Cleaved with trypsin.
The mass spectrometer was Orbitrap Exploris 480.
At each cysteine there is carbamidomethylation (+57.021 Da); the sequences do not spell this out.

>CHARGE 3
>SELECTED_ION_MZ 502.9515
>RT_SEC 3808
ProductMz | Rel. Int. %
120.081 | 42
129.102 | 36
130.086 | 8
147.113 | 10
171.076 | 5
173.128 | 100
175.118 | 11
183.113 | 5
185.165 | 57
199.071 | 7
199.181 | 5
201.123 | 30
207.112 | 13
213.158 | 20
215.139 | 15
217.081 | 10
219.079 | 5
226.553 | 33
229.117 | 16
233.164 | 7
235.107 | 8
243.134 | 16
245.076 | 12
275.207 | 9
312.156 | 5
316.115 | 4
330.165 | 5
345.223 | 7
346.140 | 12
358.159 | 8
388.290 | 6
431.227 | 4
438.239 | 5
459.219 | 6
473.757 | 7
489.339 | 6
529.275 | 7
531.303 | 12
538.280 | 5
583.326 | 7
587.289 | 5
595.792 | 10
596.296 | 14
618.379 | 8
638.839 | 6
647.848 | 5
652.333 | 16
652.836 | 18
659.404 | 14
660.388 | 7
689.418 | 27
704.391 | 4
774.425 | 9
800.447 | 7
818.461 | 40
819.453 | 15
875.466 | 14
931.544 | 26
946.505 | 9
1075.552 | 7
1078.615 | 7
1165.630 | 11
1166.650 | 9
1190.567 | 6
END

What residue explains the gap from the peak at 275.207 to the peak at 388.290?
The separation is 113.083, consistent with leucine or isoleucine (L/I) at residue mass 113.084.

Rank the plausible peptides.
VLESFLEAETLKK (99%)

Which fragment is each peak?
185.165 [a2], 120.081 [imm F], 818.461 [y7], 129.102 [y1-H2O], 689.418 [y6], 931.544 [y8], 213.158 [b2], 531.303 [y9-NH3++], 147.113 [y1], 275.207 [y2], 618.379 [y5], 130.086 [y1-NH3], 800.447 [y7-H2O], 1078.615 [y9], 583.326 [y10++], 388.290 [y3], 638.839 [y11-H2O++], 489.339 [y4], 647.848 [y11++], 330.165 [internal LES], 312.156 [internal LES-H2O], 704.391 [y12++]
Probably co-isolated: TVLDEATDKWGIR/3 at m/z 501.93, with 175.118 [y1], 201.123 [b2], 345.223 [y3], 774.425 [y6], 875.466 [y7], 946.505 [y8], 1075.552 [y9]